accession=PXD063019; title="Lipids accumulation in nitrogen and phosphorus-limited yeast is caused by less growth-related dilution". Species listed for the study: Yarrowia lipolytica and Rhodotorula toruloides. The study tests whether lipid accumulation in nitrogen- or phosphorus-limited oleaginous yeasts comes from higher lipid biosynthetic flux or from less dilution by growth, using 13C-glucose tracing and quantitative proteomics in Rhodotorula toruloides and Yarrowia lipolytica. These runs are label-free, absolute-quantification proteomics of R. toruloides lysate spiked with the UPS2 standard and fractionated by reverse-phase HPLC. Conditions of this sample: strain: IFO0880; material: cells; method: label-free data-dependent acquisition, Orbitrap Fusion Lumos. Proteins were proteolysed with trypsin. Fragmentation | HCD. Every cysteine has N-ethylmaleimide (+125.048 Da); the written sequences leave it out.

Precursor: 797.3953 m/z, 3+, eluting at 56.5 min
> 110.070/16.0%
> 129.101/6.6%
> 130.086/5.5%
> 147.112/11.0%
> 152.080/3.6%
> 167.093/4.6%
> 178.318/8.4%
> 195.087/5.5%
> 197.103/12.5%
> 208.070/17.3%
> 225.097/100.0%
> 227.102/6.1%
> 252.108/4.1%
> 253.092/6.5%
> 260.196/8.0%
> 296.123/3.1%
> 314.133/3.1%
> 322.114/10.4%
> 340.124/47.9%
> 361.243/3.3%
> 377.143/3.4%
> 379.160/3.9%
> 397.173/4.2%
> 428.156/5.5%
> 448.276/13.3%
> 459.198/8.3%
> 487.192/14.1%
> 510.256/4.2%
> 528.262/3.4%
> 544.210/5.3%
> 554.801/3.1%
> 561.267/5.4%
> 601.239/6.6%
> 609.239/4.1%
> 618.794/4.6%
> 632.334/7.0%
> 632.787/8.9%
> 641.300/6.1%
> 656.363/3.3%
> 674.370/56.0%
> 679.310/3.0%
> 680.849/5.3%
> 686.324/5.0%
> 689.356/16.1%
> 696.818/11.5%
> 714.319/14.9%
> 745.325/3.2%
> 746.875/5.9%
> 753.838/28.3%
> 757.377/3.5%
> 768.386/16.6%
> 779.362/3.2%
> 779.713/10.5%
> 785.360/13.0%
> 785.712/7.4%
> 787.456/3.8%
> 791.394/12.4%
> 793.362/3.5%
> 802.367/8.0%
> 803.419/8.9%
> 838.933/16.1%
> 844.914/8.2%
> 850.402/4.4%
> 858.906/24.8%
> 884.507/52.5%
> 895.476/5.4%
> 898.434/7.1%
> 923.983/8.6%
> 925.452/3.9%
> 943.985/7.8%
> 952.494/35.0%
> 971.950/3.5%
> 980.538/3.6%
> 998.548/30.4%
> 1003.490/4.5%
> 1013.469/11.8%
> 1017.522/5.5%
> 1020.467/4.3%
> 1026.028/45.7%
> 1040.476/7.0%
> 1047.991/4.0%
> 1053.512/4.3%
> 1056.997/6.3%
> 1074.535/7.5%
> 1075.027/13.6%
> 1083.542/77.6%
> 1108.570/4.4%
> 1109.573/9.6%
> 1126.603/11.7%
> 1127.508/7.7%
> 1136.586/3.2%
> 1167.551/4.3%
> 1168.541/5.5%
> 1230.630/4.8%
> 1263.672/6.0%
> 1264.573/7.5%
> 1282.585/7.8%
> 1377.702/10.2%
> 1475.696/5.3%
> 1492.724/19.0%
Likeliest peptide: SHDFGGIAIDNHQNPLPESTLK, firm, 99%
Modifications: none; Calculated monoisotopic mass: 2389.1662 Da; Precursor error: -0.9 ppm; Explained intensity: 85%; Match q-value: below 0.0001; Specificity: one end was not made by the enzyme; Order not shown by the fragments: P17-E18
Assignments: 110.070 -> imm H, 129.101 -> y1-H2O, 130.086 -> y1-NH3, 147.112 -> y1, 197.103 -> a2, 225.097 -> b2, 227.102 -> internal-PE, 252.108 -> internal-NH, 253.092 -> internal-HD, 260.196 -> y2, 296.123 -> internal-PES-H2O, 314.133 -> internal-PES, 322.114 -> b3-H2O, 340.124 -> b3, 361.243 -> y3, 377.143 -> internal-DFGG, 448.276 -> y4, 459.198 -> a4, 487.192 -> b4, 528.262 -> internal-PESTL, 544.210 -> b5, 554.801 -> y10-H2O++, 601.239 -> b6, 632.334 -> y11++, 632.787 -> b12++, 656.363 -> y6-H2O, 674.370 -> y6, 680.849 -> y12-NH3++, 686.324 -> a7, 689.356 -> y12++, 696.818 -> b13++, 714.319 -> b7, 745.325 -> b14-NH3++, 746.875 -> y13++, 753.838 -> b14++, 768.386 -> y21+++, 785.360 -> b8, 787.456 -> y7, 791.394 -> parent-H2O+++, 793.362 -> b15-H2O++, 802.367 -> b15++, 803.419 -> y14++, 838.933 -> y15++, 850.402 -> b16-NH3++, 858.906 -> b16++, 884.507 -> y8, 895.476 -> y16++, 898.434 -> b9, 923.983 -> y17++, 943.985 -> y18-NH3++, 952.494 -> y18++, 971.950 -> b18++, 980.538 -> y9-H2O, 998.548 -> y9, 1013.469 -> b10, 1017.522 -> y19-NH3++, 1026.028 -> y19++, 1056.997 -> b20-H2O++, 1074.535 -> y20-H2O++, 1075.027 -> y20-NH3++, 1083.542 -> y20++, 1109.573 -> y10-NH3, 1126.603 -> y10, 1127.508 -> b11, 1263.672 -> y11, 1264.573 -> b12, 1377.702 -> y12, 1475.696 -> y13-NH3, 1492.724 -> y13